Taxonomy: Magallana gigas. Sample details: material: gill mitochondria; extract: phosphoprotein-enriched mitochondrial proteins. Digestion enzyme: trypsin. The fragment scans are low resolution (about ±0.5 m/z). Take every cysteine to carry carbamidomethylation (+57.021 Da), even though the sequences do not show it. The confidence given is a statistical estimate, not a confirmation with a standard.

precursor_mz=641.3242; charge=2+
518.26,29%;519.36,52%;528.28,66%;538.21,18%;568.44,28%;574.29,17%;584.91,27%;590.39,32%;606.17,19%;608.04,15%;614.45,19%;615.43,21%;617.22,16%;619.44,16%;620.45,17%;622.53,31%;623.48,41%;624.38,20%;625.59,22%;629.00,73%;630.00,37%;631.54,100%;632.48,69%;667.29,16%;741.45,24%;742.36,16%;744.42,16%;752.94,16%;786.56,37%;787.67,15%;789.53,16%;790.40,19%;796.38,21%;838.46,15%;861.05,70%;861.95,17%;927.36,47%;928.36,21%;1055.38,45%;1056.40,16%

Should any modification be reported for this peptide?
No.

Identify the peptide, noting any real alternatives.
ILQMEEEYVK
Est. probability: 99%

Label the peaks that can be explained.
538.21 y(4)
667.29 y(5)
796.38 y(6)
927.36 y(7)
1055.38 y(8)
528.28 y(8) 2+
584.91 y(9) 2+
615.43 b(5)
744.42 b(6)
928.36 y(7) isotope
1056.40 y(8) isotope

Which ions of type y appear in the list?
y4, y5, y6, y7, y8 and y9.

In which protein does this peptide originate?
T-complex protein 1 subunit gamma (CGI_10004346, K1R466), residues 269 to 278; it is shared, with other genes numbering 1.

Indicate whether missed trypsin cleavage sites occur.
No site was missed.